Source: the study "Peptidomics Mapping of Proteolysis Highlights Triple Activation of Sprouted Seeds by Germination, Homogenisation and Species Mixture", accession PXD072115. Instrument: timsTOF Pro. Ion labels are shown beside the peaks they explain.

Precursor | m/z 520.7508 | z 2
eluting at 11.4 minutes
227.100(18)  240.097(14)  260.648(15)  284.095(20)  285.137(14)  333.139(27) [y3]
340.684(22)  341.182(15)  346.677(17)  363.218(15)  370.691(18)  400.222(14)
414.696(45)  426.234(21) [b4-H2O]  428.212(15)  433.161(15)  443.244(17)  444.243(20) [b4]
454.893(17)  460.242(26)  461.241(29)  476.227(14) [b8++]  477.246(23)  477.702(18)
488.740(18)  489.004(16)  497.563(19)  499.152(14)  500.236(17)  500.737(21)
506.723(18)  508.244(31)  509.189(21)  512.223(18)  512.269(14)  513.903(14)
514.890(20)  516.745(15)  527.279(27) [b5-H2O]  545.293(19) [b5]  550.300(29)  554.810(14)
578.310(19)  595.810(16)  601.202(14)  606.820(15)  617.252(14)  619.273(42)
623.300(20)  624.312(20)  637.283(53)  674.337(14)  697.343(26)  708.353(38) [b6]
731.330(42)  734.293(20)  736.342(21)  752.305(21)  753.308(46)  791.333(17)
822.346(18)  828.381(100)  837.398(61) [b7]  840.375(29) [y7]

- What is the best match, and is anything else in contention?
  TVKDTYENA
Estimated confidence: high

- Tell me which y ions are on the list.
  y3 and y7.